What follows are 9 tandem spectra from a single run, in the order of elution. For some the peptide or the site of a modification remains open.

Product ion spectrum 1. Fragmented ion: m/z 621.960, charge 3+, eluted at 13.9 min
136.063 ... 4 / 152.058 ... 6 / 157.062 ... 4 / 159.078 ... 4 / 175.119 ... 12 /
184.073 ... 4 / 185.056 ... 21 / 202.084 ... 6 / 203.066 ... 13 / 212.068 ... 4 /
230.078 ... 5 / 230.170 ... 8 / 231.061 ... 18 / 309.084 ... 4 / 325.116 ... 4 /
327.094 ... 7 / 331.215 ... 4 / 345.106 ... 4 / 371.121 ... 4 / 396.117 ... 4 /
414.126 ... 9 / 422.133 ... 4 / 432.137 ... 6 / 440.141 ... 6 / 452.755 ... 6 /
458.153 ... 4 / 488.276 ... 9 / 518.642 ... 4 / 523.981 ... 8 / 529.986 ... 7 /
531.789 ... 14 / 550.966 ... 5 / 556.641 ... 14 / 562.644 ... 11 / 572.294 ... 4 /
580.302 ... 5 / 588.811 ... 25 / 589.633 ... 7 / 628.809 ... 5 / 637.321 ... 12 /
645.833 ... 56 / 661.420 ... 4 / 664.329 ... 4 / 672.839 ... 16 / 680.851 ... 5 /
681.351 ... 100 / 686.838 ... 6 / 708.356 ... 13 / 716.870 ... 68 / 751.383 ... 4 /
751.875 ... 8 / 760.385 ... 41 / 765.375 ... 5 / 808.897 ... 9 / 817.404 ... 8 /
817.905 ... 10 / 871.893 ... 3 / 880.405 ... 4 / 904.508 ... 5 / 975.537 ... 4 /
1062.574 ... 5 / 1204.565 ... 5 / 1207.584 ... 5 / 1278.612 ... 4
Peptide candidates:
1) DDNSAANNSANEK(+229.16)ER: confident, 99%
Explained intensity: 75%
Identified fragments: {"int SA": 159.078, "y1": 175.119, "int NS-H2O": 184.073, "int NS": 202.084, "a2": 203.066, "int DN": 230.078, "whole tag": 230.170, "b2": 231.061, "b3-H2O": 327.094, "y3 2+": 331.215, "b3": 345.106, "b4-H2O": 414.126, "b4": 432.137, "y5 2+": 452.755, "y6 2+": 488.276, "y7 2+": 531.789, "y8-NH3 2+": 580.302, "y8 2+": 588.811, "y9-NH3 2+": 637.321, "y9 2+": 645.833, "y3": 661.420, "y10-NH3 2+": 672.839, "y10 2+": 681.351, "y11-NH3 2+": 708.356, "y11 2+": 716.870, "y12-H2O 2+": 751.383, "y12-NH3 2+": 751.875, "y12 2+": 760.385, "y13-NH3 2+": 808.897, "y13 2+": 817.404, "y13 2+ isotope": 817.905, "y5": 904.508, "y6": 975.537, "y7": 1062.574}

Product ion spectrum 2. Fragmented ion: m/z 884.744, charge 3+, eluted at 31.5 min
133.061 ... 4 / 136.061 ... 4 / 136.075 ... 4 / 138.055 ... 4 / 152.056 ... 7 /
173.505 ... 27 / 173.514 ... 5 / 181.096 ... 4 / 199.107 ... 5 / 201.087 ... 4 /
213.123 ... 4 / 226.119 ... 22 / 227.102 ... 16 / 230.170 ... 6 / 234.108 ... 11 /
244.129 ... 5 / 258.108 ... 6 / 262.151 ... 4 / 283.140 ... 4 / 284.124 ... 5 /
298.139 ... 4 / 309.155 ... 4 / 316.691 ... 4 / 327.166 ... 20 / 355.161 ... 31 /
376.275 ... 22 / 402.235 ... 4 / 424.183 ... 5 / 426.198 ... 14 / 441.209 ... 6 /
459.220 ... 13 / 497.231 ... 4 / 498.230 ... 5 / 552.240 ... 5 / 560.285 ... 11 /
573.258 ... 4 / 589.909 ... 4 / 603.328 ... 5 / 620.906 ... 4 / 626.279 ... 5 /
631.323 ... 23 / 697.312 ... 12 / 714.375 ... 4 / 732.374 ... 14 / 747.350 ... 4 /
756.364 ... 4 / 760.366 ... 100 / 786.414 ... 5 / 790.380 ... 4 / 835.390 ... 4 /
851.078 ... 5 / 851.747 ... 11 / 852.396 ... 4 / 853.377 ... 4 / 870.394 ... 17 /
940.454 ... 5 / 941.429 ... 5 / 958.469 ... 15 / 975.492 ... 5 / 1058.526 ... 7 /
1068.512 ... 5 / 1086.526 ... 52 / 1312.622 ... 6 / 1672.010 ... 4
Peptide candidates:
1) (+229.16)-DSQAEPTQPEQAAEAPAEGGPQTN: confident, 99%
Explained intensity: 71%
Termini: one end was not made by the enzyme
Identified fragments: {"y1": 133.061, "int PT-H2O": 181.096, "int PT": 199.107, "int AE": 201.087, "int QP": 226.119, "int EP": 227.102, "whole tag": 230.170, "y2": 234.108, "int EQ": 258.108, "int GPQ": 283.140, "int AEP": 298.139, "int PTQ-H2O": 309.155, "int PTQ": 327.166, "int QPE": 355.161, "int QAEP": 426.198, "y4-H2O": 441.209, "y4": 459.220, "int PEQAA": 497.231, "y5-H2O": 498.230, "b3": 560.285, "y6": 573.258, "a4": 603.328, "int PEQAAE": 626.279, "b4": 631.323, "a5": 732.374, "b5": 760.366, "y9": 870.394, "b7-H2O": 940.454, "y10": 941.429, "b7": 958.469, "a8": 1058.526, "b8-H2O": 1068.512, "b8": 1086.526, "b10": 1312.622}

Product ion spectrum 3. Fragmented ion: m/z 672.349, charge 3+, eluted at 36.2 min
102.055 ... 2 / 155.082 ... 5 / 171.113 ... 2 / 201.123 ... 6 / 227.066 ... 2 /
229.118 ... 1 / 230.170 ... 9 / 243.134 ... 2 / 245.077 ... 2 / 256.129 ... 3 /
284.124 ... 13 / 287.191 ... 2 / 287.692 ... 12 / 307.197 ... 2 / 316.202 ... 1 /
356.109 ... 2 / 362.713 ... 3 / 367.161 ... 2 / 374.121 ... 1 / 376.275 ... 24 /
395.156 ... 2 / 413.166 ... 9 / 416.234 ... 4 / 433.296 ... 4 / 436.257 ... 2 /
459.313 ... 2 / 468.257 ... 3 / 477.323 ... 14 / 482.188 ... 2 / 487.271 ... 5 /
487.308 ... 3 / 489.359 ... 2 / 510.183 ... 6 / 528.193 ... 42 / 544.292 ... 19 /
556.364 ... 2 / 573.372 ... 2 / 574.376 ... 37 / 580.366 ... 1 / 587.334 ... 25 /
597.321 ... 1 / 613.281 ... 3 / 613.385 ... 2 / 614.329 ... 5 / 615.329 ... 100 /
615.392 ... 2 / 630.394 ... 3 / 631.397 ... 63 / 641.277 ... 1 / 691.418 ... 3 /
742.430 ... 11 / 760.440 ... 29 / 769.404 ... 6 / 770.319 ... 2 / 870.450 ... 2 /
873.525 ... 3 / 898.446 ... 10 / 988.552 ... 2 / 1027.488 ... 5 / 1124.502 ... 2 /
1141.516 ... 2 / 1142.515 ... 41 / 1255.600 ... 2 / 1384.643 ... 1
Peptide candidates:
1) (+229.16)-GEAGAPGEEDIQ(+0.98)GPTK(+229.16): confident, 99%
Explained intensity: 91%
Identified fragments: {"imm(E)": 102.055, "int PG": 155.082, "int DI-CO": 201.123, "int ED-H2O": 227.066, "int DI": 229.118, "whole tag": 230.170, "int IQ(+0.98)": 243.134, "int ED": 245.077, "int GPT": 256.129, "int PGE": 284.124, "b1": 287.191, "y3 2+": 287.692, "y4-H2O 2+": 307.197, "y4 2+": 316.202, "int EED-H2O": 356.109, "int EED": 374.121, "y1": 376.275, "int PGEE": 413.166, "b2": 416.234, "y2-H2O": 459.313, "y2": 477.323, "b3": 487.271, "int PGEED": 528.193, "b4": 544.292, "y3-H2O": 556.364, "y3": 574.376, "a5": 587.334, "b5-H2O": 597.321, "y4-H2O": 613.385, "b5": 615.329, "y4": 631.397, "int PGEEDI": 641.277, "y5-H2O": 742.430, "y5": 760.440, "b7": 769.404, "a8": 870.450, "y6": 873.525, "b8": 898.446, "y7": 988.552, "b9": 1027.488, "b10-H2O": 1124.502, "b10": 1142.515, "b11": 1255.600, "b12": 1384.643}

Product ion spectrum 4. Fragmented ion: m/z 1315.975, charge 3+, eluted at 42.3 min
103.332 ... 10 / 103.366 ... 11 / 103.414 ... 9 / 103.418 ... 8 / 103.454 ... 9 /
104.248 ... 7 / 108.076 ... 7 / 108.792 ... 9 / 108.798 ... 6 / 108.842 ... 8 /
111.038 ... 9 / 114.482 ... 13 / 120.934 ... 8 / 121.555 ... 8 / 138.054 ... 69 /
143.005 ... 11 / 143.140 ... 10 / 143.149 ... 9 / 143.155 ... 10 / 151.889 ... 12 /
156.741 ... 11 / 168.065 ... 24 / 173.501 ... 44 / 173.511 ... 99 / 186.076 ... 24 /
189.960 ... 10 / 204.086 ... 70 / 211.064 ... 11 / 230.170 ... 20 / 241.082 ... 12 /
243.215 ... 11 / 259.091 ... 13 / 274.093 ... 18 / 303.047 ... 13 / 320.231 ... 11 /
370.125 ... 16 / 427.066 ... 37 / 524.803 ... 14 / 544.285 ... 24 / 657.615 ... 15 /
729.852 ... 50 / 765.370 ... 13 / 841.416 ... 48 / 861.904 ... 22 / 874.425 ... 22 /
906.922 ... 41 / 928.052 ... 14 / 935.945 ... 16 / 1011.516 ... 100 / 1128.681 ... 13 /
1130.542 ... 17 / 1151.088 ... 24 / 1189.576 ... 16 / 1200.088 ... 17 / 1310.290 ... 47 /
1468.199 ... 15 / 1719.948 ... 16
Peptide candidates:
1) (+229.16)-VSEEAESQQQWDTSK(+229.16)GEQVSQN(+0.98)GLPAEQGSPR: tentative, 60%
2) something else: tentative, 40%
Identified fragments: {"whole tag": 230.170, "y5": 544.285, "y8": 841.416, "b6": 874.425, "y10": 1011.516, "b17 2+": 1189.576, "prec-NH3 3+": 1310.290, "b22 2+": 1468.199}

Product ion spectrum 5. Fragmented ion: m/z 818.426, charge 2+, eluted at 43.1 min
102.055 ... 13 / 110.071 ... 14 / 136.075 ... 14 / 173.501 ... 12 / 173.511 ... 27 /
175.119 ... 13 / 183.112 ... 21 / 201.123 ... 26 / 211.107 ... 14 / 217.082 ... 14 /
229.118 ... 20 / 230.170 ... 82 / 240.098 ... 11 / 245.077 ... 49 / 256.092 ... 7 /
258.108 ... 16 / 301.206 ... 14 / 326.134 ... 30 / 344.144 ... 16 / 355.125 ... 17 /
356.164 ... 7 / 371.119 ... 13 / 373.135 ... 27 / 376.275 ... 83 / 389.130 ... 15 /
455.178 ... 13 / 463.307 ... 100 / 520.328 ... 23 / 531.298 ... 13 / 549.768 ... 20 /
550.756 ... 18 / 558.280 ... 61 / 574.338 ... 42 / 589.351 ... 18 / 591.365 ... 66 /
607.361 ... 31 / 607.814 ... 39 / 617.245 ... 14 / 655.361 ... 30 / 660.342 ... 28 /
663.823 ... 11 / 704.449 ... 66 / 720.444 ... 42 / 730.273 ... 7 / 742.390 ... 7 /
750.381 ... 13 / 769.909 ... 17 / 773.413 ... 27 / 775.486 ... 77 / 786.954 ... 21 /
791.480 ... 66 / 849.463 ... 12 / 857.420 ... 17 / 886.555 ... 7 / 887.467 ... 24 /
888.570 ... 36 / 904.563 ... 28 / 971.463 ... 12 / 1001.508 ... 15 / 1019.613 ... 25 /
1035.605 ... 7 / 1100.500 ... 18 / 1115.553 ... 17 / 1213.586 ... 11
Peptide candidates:
1) EVDEQM(+15.99)LAIQSK(+229.16): confident, 99%
Explained intensity: 44%
Identified fragments: {"a1": 102.055, "a2": 201.123, "b2-H2O": 211.107, "b2": 229.118, "whole tag": 230.170, "b3-H2O": 326.134, "b3": 344.144, "int DEQ-H2O": 355.125, "int DEQ": 373.135, "y1": 376.275, "b4-H2O": 455.178, "y2": 463.307, "y3-NH3": 574.338, "y3": 591.365, "y4": 704.449, "b6-H2O": 730.273, "y5": 775.486, "y6": 888.570, "y7": 1035.605}

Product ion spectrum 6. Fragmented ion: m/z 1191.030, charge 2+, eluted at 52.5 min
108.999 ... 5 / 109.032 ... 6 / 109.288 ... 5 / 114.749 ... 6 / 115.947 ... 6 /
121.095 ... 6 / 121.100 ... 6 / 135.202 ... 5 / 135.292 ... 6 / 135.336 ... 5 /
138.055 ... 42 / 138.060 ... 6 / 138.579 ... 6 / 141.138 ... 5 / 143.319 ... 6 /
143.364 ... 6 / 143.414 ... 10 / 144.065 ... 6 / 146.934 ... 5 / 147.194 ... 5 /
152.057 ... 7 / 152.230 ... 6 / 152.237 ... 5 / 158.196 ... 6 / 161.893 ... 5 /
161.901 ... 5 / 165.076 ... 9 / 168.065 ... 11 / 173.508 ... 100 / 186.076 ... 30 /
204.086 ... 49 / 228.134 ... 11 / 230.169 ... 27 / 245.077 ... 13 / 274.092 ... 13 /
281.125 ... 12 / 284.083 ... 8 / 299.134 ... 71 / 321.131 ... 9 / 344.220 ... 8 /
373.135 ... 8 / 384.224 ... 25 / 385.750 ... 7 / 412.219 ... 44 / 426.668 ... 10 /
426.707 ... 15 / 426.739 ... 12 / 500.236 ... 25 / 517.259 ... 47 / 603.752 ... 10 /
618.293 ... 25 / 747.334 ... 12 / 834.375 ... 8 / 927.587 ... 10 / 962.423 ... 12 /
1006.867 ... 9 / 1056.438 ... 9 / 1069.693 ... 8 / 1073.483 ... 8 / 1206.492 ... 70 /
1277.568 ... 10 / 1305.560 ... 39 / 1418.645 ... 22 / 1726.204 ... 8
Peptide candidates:
1) (+229.16)-SGEDESQEDVLMDEAPSNLS: fairly confident, 90%
Explained intensity: 42%
Termini: one end was not made by the enzyme
Identified fragments: {"whole tag": 230.169, "int PSN-H2O": 281.125, "int PSN": 299.134, "int QED": 373.135, "int PSNL": 412.219, "y5-NH3": 500.236, "y5": 517.259, "b4": 618.293, "b5": 747.334, "b7": 962.423, "b9": 1206.492, "a10": 1277.568, "b10": 1305.560, "b11": 1418.645}

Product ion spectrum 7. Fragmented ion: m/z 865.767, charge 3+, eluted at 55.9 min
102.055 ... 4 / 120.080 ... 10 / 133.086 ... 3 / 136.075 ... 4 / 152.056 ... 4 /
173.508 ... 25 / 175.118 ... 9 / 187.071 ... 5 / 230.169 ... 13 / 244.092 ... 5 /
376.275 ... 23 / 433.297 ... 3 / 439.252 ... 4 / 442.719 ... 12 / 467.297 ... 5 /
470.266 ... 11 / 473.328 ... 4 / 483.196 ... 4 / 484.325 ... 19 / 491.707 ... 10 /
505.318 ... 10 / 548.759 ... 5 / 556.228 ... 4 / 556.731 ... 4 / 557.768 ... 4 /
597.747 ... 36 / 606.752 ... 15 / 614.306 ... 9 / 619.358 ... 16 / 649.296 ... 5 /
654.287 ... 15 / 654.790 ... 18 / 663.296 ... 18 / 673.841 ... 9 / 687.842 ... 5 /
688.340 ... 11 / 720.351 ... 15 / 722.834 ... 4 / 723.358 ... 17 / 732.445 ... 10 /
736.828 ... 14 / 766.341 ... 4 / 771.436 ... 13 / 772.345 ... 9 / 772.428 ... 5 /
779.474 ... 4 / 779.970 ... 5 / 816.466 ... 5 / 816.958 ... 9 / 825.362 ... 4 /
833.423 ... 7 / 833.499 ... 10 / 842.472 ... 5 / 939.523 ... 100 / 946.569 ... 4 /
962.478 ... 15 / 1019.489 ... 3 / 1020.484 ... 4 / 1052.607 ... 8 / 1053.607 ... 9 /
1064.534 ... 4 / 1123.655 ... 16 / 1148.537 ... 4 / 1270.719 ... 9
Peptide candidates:
1) (+229.16)-NDNFLEGEEENELTLNEK(+229.16): confident, 99%
Explained intensity: 23%
Termini: one end was not made by the enzyme
Identified fragments: {"imm(E)": 102.055, "imm(F)": 120.080, "whole tag": 230.169, "y1": 376.275, "y2": 505.318, "y3": 619.358, "b4": 720.351, "y4": 732.445, "y5-NH3": 816.466, "b5": 833.423, "y5": 833.499, "y6": 946.569, "b6": 962.478, "b7": 1019.489, "b7 isotope": 1020.484, "b8": 1148.537}

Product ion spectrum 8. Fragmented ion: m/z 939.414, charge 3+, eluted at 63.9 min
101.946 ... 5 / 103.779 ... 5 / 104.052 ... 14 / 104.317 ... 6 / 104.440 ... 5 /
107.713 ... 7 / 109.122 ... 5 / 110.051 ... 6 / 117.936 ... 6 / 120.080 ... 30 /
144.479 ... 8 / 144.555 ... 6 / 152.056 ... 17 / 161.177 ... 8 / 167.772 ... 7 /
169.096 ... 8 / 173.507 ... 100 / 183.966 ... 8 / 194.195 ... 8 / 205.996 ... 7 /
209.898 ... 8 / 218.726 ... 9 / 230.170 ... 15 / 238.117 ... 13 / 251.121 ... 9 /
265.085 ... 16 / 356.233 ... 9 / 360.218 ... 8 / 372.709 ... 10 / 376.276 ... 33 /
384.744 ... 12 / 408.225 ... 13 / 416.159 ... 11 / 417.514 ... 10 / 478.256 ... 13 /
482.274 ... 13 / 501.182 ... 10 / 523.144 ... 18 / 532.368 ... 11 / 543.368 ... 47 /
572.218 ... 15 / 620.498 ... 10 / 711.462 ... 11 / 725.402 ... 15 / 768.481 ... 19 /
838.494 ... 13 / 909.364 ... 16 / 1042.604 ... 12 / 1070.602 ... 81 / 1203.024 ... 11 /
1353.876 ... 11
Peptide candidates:
1) (+229.16)-LLSPAGSSGAPAS(+79.97)PAC(+57.02)SSPPSSEFMD: doubtful, 35%
2) (+229.16)-LLSPAGSSGAPASPAC(+57.02)SS(+79.97)PPSSEFMD: doubtful, 20%
3) something else: tentative, 45%
Identified fragments (best match): {"imm(M)": 104.052, "imm(F)": 120.080, "whole tag": 230.170, "y2": 265.085, "int PAC(+57.02)S": 416.159, "b3": 543.368, "b5": 711.462, "b6": 768.481, "y8": 909.364, "a10": 1042.604, "b10": 1070.602}

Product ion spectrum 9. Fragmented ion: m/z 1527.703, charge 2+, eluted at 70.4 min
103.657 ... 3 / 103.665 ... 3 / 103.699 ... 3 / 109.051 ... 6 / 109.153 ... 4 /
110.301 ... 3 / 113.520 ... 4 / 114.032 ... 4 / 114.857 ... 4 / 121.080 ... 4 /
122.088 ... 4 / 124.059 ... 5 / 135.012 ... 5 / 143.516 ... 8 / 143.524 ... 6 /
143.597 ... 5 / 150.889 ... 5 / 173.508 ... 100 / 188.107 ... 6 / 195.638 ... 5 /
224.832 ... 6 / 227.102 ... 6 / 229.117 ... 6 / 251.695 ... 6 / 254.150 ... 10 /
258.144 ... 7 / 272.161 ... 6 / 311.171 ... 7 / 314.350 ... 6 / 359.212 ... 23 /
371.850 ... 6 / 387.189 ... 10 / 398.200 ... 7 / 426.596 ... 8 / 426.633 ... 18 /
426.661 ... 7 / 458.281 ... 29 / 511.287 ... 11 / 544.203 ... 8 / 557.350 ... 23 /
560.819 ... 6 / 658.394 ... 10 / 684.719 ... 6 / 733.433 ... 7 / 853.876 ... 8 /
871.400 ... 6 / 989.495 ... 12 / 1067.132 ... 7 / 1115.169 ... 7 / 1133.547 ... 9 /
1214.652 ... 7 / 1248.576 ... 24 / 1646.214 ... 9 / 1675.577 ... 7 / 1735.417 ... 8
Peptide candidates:
1) (+229.16)-EVVTSEDGSDC(+57.02)PEAMDLGTLSGIGTLDG: fairly confident, 90%
Explained intensity: 32%
Termini: one end was not made by the enzyme
Identified fragments: {"int LGT-H2O": 254.150, "int LSG": 258.144, "int LGT": 272.161, "b1": 359.212, "y4-H2O": 387.189, "b2": 458.281, "int PEAMD": 544.203, "b3": 557.350, "b4": 658.394, "b7": 989.495, "b9": 1133.547, "b10": 1248.576}

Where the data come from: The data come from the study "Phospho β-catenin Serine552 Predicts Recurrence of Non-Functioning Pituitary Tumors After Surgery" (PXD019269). Taxonomy: Homo sapiens. The sample: material: pituitary tumour tissue; clinical group: non-functioning pituitary tumour; extract: TiO2 phosphopeptide enrichment; tmt channels: non-invasive/non-recurrent (126), invasive (127, 129), recurrent (130); fraction: bRPLC fraction 7. The protein sample was treated with trypsin for digestion. The instrument was LTQ Orbitrap, and the fragmentation method was HCD.